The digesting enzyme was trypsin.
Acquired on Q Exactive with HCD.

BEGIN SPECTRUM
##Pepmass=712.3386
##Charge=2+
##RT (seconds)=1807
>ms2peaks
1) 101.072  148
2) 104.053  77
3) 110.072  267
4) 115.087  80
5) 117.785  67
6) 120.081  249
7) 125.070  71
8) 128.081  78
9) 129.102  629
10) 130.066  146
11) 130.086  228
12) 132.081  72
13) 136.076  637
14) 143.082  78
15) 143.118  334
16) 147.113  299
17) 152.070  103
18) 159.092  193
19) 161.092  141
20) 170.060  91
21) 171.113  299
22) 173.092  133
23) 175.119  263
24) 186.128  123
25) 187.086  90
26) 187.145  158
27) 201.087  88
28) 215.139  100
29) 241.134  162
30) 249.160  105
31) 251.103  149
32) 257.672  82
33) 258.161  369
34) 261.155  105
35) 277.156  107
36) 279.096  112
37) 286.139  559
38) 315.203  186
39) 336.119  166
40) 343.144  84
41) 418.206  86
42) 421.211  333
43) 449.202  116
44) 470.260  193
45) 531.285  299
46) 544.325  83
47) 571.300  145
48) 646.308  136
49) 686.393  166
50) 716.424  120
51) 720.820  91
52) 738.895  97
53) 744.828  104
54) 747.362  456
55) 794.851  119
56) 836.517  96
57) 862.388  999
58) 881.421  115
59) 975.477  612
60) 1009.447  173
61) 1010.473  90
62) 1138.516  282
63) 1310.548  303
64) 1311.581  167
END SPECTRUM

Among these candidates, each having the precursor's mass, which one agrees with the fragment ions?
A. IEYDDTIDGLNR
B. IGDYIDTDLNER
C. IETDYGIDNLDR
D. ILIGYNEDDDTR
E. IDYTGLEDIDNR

Answer B: IGDYIDTDLNER. How many b and y ions does each candidate match? 1 for A, 11 for B, 1 for C, 1 for D and 1 for E.

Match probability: 0.99
Matched peaks:
862.388: y7
136.076: immonium Y
975.477: y8
286.139: b3
747.362: y6
143.118: a2
171.113: b2
531.285: y4
1138.516: y9
175.119: y1
336.119: GDY internal
646.308: y5
449.202: b4
418.206: y3